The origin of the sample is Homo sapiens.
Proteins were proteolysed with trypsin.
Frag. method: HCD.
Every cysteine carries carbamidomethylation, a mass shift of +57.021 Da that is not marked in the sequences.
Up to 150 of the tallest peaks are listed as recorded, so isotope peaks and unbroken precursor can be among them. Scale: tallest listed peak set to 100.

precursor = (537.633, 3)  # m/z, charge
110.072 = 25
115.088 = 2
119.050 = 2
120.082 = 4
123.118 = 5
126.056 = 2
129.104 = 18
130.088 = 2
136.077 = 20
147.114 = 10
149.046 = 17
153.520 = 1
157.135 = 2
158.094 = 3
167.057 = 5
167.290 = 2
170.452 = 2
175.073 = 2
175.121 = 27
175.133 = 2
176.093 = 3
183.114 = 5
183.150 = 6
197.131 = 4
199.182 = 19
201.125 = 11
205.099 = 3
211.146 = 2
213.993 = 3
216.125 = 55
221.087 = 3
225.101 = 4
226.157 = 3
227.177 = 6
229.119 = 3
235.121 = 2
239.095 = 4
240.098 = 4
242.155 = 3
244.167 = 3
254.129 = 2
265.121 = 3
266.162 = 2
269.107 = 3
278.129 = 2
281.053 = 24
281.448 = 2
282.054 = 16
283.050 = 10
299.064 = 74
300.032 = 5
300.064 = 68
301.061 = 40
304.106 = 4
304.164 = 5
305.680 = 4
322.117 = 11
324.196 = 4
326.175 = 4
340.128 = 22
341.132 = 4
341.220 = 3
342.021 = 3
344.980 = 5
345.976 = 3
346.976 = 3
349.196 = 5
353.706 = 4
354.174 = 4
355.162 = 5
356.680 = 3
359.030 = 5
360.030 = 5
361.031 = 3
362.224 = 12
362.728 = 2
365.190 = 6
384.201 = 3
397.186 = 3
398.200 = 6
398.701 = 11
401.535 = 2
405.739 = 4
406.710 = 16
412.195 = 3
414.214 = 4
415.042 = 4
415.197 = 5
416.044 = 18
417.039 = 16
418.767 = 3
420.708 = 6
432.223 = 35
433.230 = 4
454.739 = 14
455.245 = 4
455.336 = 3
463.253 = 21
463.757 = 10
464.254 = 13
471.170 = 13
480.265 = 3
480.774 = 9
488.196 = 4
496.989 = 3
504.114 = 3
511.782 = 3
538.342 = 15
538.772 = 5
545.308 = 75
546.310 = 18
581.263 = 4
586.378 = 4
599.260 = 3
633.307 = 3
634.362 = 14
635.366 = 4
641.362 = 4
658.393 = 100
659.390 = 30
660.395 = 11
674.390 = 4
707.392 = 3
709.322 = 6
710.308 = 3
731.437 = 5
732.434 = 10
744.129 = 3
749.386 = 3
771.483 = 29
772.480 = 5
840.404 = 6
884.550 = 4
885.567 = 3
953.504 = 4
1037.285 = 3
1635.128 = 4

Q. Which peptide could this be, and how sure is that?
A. DSHMKQLLLIQER
Posterior probability: 99%

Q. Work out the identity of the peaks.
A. H immonium 110.072 | y1-NH3 158.094 | a2 175.073 | y1 175.121 | y2 304.164 | b3-H2O 322.117 | b3 340.128 | b3 M+1 341.132 | b6-H2O²⁺ 355.162 | b7-NH3²⁺ 412.195 | y3-H2O 414.214 | y3-NH3 415.197 | b7²⁺ 420.708 | y3 432.223 | y3 M+1 433.230 | b4 471.170 | y4 545.308 | y4 M+1 546.310 | b5 599.260 | y5-NH3 641.362 | y5 658.393 | b6-H2O 709.322 | y6 771.483 | y6 M+1 772.480 | b7 840.404 | b8 953.504

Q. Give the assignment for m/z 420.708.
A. The ion at m/z 420.708 is b7²⁺, corresponding to the first 7 residues (DSHMKQL), charge 2+.